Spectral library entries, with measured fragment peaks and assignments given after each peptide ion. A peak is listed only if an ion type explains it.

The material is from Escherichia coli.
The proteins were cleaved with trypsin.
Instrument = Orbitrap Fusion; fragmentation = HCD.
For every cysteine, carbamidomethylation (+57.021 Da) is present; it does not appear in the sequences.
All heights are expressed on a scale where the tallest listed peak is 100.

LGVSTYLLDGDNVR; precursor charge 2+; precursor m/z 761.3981
136.075 48 Imm-Y
171.113 39 b2
175.119 56 y1
270.181 22 b3
388.229 42 y3
560.278 82 y5
675.304 87 y6
788.388 100 y7
901.471 91 y8
1064.533 68 y9
1165.580 30 y10
1166.583 36 y10 13C
1252.613 46 y11
1253.616 52 y11 13C
1254.619 59 y11 13C2
Est. probability: 99%

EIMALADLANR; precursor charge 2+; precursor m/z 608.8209
175.119 37 y1
215.139 100 a2
243.134 94 b2
346.176 47 a3
356.164 57 b3-H2O
427.201 37 b4-H2O
659.348 91 y6
772.432 60 y7
843.463 59 y8
974.510 44 y9
Est. probability: 99%

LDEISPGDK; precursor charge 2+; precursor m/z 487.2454
102.055 15 Imm-E
129.102 64 y1-H2O
130.086 16 y1-NH3
147.112 39 y1
201.123 75 a2
229.118 100 b2
245.076 16 DE internal
358.161 36 b3
416.214 85 y4
503.245 74 y5
616.329 34 y6
745.371 67 y7
860.397 67 y8
Est. probability: 99%